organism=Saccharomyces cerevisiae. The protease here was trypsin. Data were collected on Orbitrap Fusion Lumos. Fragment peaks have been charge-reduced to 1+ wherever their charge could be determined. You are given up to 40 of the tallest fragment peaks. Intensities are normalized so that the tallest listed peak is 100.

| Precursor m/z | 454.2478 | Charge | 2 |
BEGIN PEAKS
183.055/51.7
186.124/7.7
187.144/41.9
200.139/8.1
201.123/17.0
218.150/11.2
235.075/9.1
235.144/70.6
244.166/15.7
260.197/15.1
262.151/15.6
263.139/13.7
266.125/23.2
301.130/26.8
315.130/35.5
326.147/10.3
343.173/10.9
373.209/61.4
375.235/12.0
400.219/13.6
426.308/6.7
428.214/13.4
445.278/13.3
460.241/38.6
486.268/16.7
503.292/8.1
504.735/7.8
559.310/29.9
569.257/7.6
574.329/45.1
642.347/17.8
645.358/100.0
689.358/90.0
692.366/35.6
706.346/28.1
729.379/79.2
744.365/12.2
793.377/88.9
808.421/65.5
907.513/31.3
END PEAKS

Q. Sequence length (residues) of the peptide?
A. Length: 8 residues.

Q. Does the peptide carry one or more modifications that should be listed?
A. No, nothing to report.

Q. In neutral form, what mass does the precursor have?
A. By the relation M = (m/z − 1.00728) × 2, M is 906.481 Da.

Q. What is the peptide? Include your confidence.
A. VYAENIAK
Chance of being right: 99%

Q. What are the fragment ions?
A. 645.358 is y6, 235.144 is a2, 808.421 is y7, 315.130 is int. AEN, 201.123 is y2-NH3, 263.139 is b2, 428.214 is int. AENI, 445.278 is y4, 218.150 is y2, 200.139 is y2-H2O

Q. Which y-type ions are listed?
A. y2, y4, y6 and y7.

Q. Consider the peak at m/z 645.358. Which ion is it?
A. mz=645.358; ion=y6; description=the last 6 residues (AENIAK), charge 1+

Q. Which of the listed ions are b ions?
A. b2.

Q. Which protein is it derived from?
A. Glucosidase 2 subunit alpha (ROT2, P38138), residues 40 to 47.